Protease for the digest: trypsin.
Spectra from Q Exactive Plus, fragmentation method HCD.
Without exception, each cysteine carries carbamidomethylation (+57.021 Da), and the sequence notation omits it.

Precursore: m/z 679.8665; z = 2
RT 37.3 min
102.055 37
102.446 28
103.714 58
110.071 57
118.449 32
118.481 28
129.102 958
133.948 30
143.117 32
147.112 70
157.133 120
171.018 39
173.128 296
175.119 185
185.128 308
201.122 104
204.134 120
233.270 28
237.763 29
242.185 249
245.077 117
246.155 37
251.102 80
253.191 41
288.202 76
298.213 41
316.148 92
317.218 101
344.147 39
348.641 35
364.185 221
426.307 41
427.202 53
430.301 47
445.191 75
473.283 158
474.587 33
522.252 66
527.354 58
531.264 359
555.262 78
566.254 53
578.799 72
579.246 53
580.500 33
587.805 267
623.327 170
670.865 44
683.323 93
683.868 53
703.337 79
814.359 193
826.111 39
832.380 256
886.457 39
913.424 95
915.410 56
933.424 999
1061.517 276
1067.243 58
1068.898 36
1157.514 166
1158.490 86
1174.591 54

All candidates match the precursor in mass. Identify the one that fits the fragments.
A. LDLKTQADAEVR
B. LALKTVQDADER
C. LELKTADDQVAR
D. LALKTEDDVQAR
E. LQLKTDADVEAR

Result: D, LALKTEDDVQAR.

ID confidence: 0.99
Labelled peaks:
y8 933.424
y9++ 531.264
b2 185.128
y9 1061.517
y10++ 587.805
y7 832.380
int. LK 242.185
y7-H2O 814.359
y1 175.119
y11++ 623.327
y4 473.283
a2 157.133
int. ED 245.077
y6 703.337
y10-H2O++ 578.799
b5 527.354
y8-H2O 915.410
y10 1174.591
prec-H2O++ 670.865
b4 426.307
b3 298.213
b8 886.457
y2 246.155
Imm-E 102.055